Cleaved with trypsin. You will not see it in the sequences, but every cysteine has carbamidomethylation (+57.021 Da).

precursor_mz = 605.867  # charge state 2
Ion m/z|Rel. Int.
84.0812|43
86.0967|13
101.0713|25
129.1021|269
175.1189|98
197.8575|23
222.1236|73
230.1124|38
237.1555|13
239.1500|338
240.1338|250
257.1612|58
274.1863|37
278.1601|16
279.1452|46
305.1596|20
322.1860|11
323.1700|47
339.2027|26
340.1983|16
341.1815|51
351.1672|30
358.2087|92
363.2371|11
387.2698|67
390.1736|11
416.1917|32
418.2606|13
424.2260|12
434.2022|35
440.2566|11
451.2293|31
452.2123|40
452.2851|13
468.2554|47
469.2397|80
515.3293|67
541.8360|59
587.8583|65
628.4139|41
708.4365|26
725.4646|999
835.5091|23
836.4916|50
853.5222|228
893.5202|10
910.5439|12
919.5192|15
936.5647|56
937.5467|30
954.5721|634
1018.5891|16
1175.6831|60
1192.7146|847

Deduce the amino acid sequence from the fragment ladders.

Precursor: m/z 605.867; charge: 2+; neutral mass: 1209.719 Da.

y series, C-terminal end first, starting from the mass of water plus a proton (19.018):
y1 175.1189: +156.1011 = R
y2 274.1863: +99.0674 = V
y3 387.2698: +113.0835 = L/I
y4 515.3293: +128.0595 = Q
y5 628.4139: +113.0846 = L/I
y6 725.4646: +97.0507 = P
y7 853.5222: +128.0576 = Q
y8 954.5721: +101.0499 = T
From: last y ion; to: whole peptide (MH+); difference: 256.15 = a gap that could be K + Q

b series, reading in from the N-terminus, initial value a proton (1.007):
b2 257.1612: +256.1539 = a gap that could be K + Q
b3 358.2087: +101.0475 = T
b(n) 937.5467: +579.3380 = an unassigned stretch
From the final b ion to the full peptide (MH+, water subtracted): 255.17 = a gap that could be R + V

Putting the steps together: <gap 256.1539>TQPLQLVR. This is not a full sequence. Each L may be isoleucine.

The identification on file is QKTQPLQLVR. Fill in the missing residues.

256.1539 Da is QK, whose residues add up to 256.154.
Total: 1209.719 Da calculated, 1209.719 Da from the precursor.

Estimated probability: 99%
Matched peaks:
Imm-K-NH3: 84.0812
Imm-L/I: 86.0967
a(1): 101.0713
y(1): 175.1189
TQ internal: 230.1124
b(2)-H2O: 239.1500
b(2)-NH3: 240.1338
b(2): 257.1612
y(2): 274.1863
QPL internal: 339.2027
b(3)-H2O: 340.1983
b(3)-NH3: 341.1815
b(3): 358.2087
y(6)(2+): 363.2371
y(3): 387.2698
PLQL internal: 452.2851
b(4)-H2O: 468.2554
b(4)-NH3: 469.2397
y(4): 515.3293
y(9)(2+): 541.8360
y(5): 628.4139
y(6)-NH3: 708.4365
y(6): 725.4646
y(7)-NH3: 836.4916
y(7): 853.5222
y(8)-H2O: 936.5647
b(8): 937.5467
y(8): 954.5721